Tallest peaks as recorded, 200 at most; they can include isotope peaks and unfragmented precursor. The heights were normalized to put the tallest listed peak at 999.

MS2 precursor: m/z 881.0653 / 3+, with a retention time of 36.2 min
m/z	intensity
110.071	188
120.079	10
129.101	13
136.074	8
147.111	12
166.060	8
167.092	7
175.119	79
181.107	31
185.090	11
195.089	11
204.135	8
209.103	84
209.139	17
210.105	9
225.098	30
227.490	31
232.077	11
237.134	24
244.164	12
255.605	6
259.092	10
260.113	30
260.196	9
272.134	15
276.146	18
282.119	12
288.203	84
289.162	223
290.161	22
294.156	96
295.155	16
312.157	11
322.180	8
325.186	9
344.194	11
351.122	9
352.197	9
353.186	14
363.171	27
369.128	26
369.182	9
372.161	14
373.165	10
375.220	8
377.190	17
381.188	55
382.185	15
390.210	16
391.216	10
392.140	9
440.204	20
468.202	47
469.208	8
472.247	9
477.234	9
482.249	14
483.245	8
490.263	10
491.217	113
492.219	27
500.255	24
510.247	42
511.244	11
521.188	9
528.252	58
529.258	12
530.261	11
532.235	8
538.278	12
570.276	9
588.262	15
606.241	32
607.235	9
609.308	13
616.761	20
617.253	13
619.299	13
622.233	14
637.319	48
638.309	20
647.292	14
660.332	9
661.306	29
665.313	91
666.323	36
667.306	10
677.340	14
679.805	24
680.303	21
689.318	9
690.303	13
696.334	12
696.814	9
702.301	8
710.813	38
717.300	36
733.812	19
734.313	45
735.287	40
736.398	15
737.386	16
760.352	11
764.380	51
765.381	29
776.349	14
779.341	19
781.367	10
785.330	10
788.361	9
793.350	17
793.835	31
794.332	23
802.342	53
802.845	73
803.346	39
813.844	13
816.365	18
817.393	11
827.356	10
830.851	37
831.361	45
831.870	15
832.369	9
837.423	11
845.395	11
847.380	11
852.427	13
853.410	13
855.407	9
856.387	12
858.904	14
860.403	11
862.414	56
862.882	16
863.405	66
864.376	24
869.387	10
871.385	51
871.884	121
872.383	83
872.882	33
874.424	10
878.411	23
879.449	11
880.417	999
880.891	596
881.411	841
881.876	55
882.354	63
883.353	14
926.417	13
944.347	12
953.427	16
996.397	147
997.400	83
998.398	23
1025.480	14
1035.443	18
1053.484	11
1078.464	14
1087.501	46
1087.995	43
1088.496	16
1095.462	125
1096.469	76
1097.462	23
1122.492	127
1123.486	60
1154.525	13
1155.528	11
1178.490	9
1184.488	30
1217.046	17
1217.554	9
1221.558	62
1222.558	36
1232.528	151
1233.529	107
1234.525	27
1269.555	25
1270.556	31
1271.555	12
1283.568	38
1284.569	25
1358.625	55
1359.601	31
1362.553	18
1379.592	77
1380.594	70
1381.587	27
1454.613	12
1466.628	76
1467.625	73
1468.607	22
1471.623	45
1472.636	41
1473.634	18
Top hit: HAC(+57.02)VPVDFEEVHVSSTADEEDIR
Probability correct: 99%
Modifications: carbamidomethylation on C3 | Calculated mass: 2640.1762 Da | Species: Bos taurus | Observed mass: 2640.174 Da | Stretches of unproven order: H1-A2, P5-D7, S15-T16, E19-D21
Labelled peaks:
| m/z | ion |
|---|---|
| 175.119 | y1 |
| 288.203 | y2 |
| 661.306 | y5 |
| 776.349 | y6 |
| 847.380 | y7 |
| 1035.443 | y9 |
| 1122.492 | y10 |
| 1221.558 | y11 |
| 1358.625 | y12 |
| 679.805 | y12^2 |
| 1087.501 | y19^2 |
| 1217.046 | y21^2 |
| 209.103 | b2 |
| 369.128 | b3 |
| 468.202 | b4 |
| 779.341 | b7 |
| 926.417 | b8 |
| 1184.488 | b10 |
| 1283.568 | b11 |
| 710.813 | b12^2 |
| 760.352 | b13^2 |
| 351.122 | b3-H2O |
| 181.107 | a2 |
| 440.204 | a4 |
| 312.157 | int(PVD) |
| 521.188 | int(DFEE) |
| 588.262 | int(PVDFE) |
| 110.071 | immonium H |
| 120.079 | immonium F |
| 210.105 | b2 M+1 |
| 469.208 | b4 M+1 |
| 680.303 | y12^2 M+1 |
| 1087.995 | y19^2 M+1 |
| 1088.496 | y19^2 M+2 |
| 1123.486 | y10 M+1 |
| 1217.554 | y21^2 M+1 |
| 1222.558 | y11 M+1 |
| 1284.569 | b11 M+1 |

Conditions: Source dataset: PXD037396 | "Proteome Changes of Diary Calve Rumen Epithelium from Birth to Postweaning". The sample under study is from Bos taurus. Conditions of this sample: strain: Holstein; material: rumen epithelium. Digestion was done with trypsin. Note that the data were acquired on Q Exactive HF with HCD fragmentation.